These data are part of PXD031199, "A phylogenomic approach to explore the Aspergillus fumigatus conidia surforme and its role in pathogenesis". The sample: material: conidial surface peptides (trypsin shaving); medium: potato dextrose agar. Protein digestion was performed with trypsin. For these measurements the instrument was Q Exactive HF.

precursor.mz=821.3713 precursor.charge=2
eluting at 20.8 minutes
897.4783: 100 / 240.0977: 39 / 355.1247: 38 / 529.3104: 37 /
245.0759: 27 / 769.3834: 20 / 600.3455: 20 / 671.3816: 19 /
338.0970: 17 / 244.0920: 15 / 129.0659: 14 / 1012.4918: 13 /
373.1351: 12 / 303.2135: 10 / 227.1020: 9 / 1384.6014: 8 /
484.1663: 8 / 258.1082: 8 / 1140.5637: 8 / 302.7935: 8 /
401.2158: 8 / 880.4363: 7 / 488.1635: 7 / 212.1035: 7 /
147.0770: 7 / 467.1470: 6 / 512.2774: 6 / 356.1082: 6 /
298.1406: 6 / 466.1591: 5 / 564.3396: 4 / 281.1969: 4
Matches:
#1 EQDEQDPEAAPERK | secure
PTMs: none | Chemical formula: C66H104N20O29 | Precursor mass error: +0.1 ppm | Explained intensity: 74% | Cleavages seen: 8 of 13 | Peptide ends: one end was not made by the enzyme | Order taken from the database: E1-Q2, Q5-D6, P7-E8, P11-E12, R13-K14
Peak labels:
897.4783 → y8+
240.0977 → b2-H2O+
355.1247 → b3-H2O+
529.3104 → y4+
245.0759 → internal DE
600.3455 → y5+
671.3816 → y6+
244.0920 → internal QD
373.1351 → b3+
303.2135 → y2+
227.1020 → internal PE
484.1663 → b4-H2O+
258.1082 → b2+
1140.5637 → y10+
488.1635 → internal DEQD
512.2774 → y4-NH3+
356.1082 → b3-NH3+
298.1406 → internal PEA